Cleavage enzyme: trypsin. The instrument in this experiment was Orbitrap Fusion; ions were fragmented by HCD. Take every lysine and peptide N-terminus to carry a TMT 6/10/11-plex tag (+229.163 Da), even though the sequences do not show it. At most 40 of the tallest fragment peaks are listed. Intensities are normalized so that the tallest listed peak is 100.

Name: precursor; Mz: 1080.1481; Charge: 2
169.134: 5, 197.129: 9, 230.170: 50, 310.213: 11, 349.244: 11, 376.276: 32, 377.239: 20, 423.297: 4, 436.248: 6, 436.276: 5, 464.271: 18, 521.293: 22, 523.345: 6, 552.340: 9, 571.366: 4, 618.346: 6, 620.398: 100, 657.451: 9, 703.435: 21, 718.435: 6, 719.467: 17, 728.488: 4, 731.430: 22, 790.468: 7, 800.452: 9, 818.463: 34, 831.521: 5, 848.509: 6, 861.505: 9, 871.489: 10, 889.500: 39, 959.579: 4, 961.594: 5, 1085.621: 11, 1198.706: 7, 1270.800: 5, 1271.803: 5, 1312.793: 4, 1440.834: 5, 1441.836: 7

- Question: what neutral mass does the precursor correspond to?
  Neutral mass: 2158.282 Da; formula: (m/z − 1.00728) × 2.

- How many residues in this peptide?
  It has 16 residues.

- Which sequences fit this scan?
  - FSGPISAPVLLEVPFK [very high]

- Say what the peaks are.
  y1 376.276; y2 523.345; y3 620.398; y4 719.467; y5 848.509; y6 961.594; y9 1270.800; b1 377.239; b2 464.271; b3 521.293; b4 618.346; b5 731.430; b6 818.463; b7 889.500; b9 1085.621; b10 1198.706; b12 1440.834; b6-18 800.452; b7-18 871.489; a1 349.244; a2 436.276; a5 703.435; a6 790.468; a7 861.505; internal PV-28 169.134; internal PV 197.129; internal PVL 310.213; internal PVLL 423.297; internal PVLLE 552.340; intact tag 230.170; y9 isotope 1271.803; b12 isotope 1441.836

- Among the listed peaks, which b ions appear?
  b1, b2, b3, b4, b5, b6, b7, b9, b10 and b12.